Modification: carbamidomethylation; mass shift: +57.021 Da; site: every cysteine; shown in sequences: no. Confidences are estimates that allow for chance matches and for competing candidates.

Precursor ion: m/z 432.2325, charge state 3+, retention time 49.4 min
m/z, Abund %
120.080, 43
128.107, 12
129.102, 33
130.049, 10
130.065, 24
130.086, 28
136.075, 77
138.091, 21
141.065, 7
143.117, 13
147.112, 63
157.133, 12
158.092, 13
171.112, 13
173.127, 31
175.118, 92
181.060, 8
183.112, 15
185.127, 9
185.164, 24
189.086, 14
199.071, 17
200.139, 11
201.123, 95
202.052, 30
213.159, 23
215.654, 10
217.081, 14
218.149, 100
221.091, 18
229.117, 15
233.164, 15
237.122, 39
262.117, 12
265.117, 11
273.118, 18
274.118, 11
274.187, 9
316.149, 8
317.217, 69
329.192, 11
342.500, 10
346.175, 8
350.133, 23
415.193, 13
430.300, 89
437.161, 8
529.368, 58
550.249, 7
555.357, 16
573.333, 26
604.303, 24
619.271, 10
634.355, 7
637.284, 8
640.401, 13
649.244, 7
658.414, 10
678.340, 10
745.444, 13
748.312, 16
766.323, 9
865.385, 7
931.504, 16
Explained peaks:
y(1)+ +K: 147.112
y(2)+ +A: 218.149
y(3)+ +V: 317.217
y(4)+ +L: 430.300
y(4)++: 215.654
y(5)+ +V: 529.368
y(6)+ +E: 658.414
y(7)+ +S: 745.444
y(9)+ +GE: 931.504
b(2)+ +VT: 201.123
b(5)+ +YGE: 550.249
b(6)+ +S: 637.284
b(7)+ +E: 766.323
b(8)+ +V: 865.385
y(1)-H2O+: 129.102
y(1)-NH3+: 130.086
y(2)-H2O+: 200.139
y(6)-H2O+: 640.401
b(2)-H2O+: 183.112
b(3)-H2O+: 346.175
b(6)-H2O+: 619.271
b(7)-H2O+: 748.312
a(2)+: 173.127
internal-VA-CO: 143.117
internal-VA: 171.112
internal-VL-CO: 185.164
internal-ES-CO: 189.086
internal-ES-H2O: 199.071
internal-VL: 213.159
internal-ES: 217.081
internal-YG: 221.091
internal-EV: 229.117
internal-TY-CO: 237.122
internal-TY: 265.117
internal-SEV: 316.149
internal-YGE: 350.133
Y immonium: 136.075
Likeliest peptide: VTYGESEVLVAK
ID confidence: 99%
Modified residues: none
Molecular formula: C58H95N13O20
Calculated mass: 1293.6816 Da
Share of listed intensity explained: 68%
Cleavages seen: 9 of 11
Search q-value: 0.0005
Species: Nitrososphaera viennensis
Neutral mass: 1293.676 Da

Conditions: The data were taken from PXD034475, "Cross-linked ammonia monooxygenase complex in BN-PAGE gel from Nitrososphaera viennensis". The specimen is from Nitrososphaera viennensis EN76. Sample conditions: strain: EN76; material: membrane protein complex (ammonia monooxygenase band); treatment: DSSO cross-linking; medium: freshwater medium with ammonium chloride and pyruvate, continuous culture; extract: DDM membrane extract, BN-PAGE band 7. Digestion of the proteins employed trypsin. How were the spectra acquired? On Q Exactive HF, using HCD.